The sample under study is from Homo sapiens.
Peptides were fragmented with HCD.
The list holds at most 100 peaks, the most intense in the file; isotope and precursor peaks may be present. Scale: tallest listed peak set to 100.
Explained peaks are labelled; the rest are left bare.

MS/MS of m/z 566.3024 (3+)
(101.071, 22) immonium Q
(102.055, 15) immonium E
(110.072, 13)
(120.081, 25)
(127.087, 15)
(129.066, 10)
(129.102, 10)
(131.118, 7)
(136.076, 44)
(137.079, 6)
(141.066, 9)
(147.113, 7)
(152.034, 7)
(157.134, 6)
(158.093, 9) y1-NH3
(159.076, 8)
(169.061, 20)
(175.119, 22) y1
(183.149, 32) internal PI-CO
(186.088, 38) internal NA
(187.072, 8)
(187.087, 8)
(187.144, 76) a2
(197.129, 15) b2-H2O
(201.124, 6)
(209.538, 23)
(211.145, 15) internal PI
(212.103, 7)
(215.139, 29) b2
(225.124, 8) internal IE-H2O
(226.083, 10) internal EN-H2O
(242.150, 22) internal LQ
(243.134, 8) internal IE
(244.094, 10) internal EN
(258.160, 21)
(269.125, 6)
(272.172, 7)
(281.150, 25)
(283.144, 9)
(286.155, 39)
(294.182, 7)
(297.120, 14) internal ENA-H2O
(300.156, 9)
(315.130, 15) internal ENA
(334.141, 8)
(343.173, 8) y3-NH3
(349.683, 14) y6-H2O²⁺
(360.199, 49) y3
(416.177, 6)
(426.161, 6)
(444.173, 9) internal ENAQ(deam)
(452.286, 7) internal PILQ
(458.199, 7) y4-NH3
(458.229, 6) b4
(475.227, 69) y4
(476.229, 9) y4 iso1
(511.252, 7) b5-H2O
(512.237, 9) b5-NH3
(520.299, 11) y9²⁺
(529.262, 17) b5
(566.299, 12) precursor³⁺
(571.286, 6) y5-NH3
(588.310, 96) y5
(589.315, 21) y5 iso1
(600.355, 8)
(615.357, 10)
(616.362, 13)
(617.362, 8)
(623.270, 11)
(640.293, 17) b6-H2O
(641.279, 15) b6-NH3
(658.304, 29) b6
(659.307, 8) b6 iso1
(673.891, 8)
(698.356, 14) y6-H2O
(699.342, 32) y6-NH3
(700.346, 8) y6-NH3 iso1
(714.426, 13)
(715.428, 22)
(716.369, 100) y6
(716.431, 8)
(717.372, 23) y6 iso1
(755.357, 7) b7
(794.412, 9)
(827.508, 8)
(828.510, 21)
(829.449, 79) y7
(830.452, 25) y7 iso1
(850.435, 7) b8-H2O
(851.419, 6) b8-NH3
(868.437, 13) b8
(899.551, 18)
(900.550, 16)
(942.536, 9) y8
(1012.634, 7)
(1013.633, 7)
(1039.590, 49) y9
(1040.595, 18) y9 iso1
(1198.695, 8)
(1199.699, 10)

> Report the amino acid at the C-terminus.
Arginine (R)

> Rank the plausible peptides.
TIENAQ(deam)PILQIDNAR
Confidence: 0.99
Also possible: none found

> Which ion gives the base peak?
The m/z 716.369 peak is y6, meaning the last 6 residues (QIDNAR), charge 1+.

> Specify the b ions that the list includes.
b2, b4, b5, b6, b7 and b8.

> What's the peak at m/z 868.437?
The signal at m/z 868.437 corresponds to b8, namely the first 8 residues (TIENAQPI), charge 1+.

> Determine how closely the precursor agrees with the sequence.
Against the calculated m/z of 566.3003, the error is +3.7 ppm.